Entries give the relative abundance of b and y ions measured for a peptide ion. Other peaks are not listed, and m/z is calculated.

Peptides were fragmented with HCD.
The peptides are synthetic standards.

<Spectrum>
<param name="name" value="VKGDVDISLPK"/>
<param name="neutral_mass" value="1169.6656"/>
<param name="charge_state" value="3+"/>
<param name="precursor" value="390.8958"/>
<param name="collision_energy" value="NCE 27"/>
<mz_values>147.113 200.613 222.644 228.171 244.166 279.186 285.192 307.661 357.250 364.203 400.219 407.719 444.282 499.287 536.306 557.366 614.314 672.393 727.398 814.430 943.509</mz_values>
<intensity_values>826 423 120 606 10000 293 26 854 1464 22 1836 73 6548 949 240 1750 6182 800 328 99 28</intensity_values>
<assignment>"y(1)" "b(4)²⁺" "y(4)²⁺" "b(2)" "y(2)" "y(5)²⁺" "b(3)" "b(6)²⁺" "y(3)" "b(7)²⁺" "b(4)" "b(8)²⁺" "y(4)" "b(5)" "y(10)²⁺" "y(5)" "b(6)" "y(6)" "b(7)" "b(8)" "y(9)"</assignment>
</Spectrum>

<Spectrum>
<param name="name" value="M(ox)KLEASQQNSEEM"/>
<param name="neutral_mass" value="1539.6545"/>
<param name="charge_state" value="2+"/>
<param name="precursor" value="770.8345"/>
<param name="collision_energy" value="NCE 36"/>
<mz_values>150.058 276.138 279.101 389.222 518.264 567.266 589.301 676.333 696.309 804.392 932.451 1046.494</mz_values>
<intensity_values>10000 8745 2588 6792 5205 2018 4270 1906 1169 4131 2937 1150</intensity_values>
<assignment>"y(1)" "b(2)" "y(2)" "b(3)" "b(4)" "b(10)²⁺" "b(5)" "b(6)" "b(12)²⁺" "b(7)" "b(8)" "b(9)"</assignment>
</Spectrum>

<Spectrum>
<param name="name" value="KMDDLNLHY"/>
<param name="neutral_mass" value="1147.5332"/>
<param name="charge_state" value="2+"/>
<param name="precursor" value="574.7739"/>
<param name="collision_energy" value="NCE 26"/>
<mz_values>182.081 260.143 319.140 375.170 432.224 484.237 490.197 510.726 546.267 603.281 659.351 717.324 774.378 830.408 889.405 967.467 1020.445</mz_values>
<intensity_values>510 790 4980 871 665 10000 1414 111 903 351 1835 909 1400 6729 5181 631 7104</intensity_values>
<assignment>"y(1)" "b(2)" "y(2)" "b(3)" "y(3)" "b(8)²⁺" "b(4)" "y(8)²⁺" "y(4)" "b(5)" "y(5)" "b(6)" "y(6)" "b(7)" "y(7)" "b(8)" "y(8)"</assignment>
</Spectrum>

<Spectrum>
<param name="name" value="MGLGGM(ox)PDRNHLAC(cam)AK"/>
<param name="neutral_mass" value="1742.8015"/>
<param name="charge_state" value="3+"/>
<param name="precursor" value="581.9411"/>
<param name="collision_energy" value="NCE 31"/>
<mz_values>147.113 189.069 218.150 302.153 378.181 449.218 485.256 562.302 591.296 664.814 693.324 721.835 778.377 799.355 806.888</mz_values>
<intensity_values>1575 3174 254 674 1287 1057 387 659 2766 283 1907 8857 2147 282 10000</intensity_values>
<assignment>"y(1)" "b(2)" "y(2)" "b(3)" "y(3)" "y(4)" "y(8)²⁺" "y(5)" "y(10)²⁺" "y(11)²⁺" "y(12)²⁺" "y(13)²⁺" "y(14)²⁺" "b(15)²⁺" "y(15)²⁺"</assignment>
</Spectrum>

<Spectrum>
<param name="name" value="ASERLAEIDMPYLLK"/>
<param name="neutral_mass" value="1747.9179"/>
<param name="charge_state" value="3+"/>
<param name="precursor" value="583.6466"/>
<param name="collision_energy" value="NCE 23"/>
<mz_values>147.113 159.076 260.197 279.156 314.674 317.202 373.281 379.196 382.722 435.738 440.236 444.220 493.251 496.778 536.344 557.304 558.771 561.299 607.298 628.341 633.397 688.829 731.410 745.371 757.384 764.438 795.932 801.913 839.448 870.468 879.464 985.495 992.549 1116.535 1121.591</mz_values>
<intensity_values>590 782 561 155 711 2296 287 3083 1237 1666 521 266 4402 1407 345 759 889 145 143 1831 10000 470 260 430 9966 3704 1514 95 1094 1381 8643 3923 1355 723 507</intensity_values>
<assignment>"y(1)" "b(2)" "y(2)" "b(5)²⁺" "b(6)²⁺" "y(5)²⁺" "y(3)" "b(7)²⁺" "y(6)²⁺" "b(8)²⁺" "y(7)²⁺" "b(4)" "b(9)²⁺" "y(8)²⁺" "y(4)" "b(5)" "b(10)²⁺" "y(9)²⁺" "b(11)²⁺" "b(6)" "y(5)" "b(12)²⁺" "y(12)²⁺" "b(13)²⁺" "b(7)" "y(6)" "y(13)²⁺" "b(14)²⁺" "y(14)²⁺" "b(8)" "y(7)" "b(9)" "y(8)" "b(10)" "y(9)"</assignment>
</Spectrum>

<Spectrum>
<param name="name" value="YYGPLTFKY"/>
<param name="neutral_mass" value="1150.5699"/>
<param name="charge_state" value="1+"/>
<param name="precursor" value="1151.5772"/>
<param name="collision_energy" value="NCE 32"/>
<mz_values>310.176 327.134 384.155 457.245 558.292 594.292 695.340 768.429 825.451 842.408 970.503 988.514</mz_values>
<intensity_values>10000 2742 6646 4392 4685 1181 1849 3804 7432 1387 1302 3591</intensity_values>
<assignment>"y(2)" "b(2)" "b(3)" "y(3)" "y(4)" "b(5)" "b(6)" "y(6)" "y(7)" "b(7)" "b(8)" "y(8)"</assignment>
</Spectrum>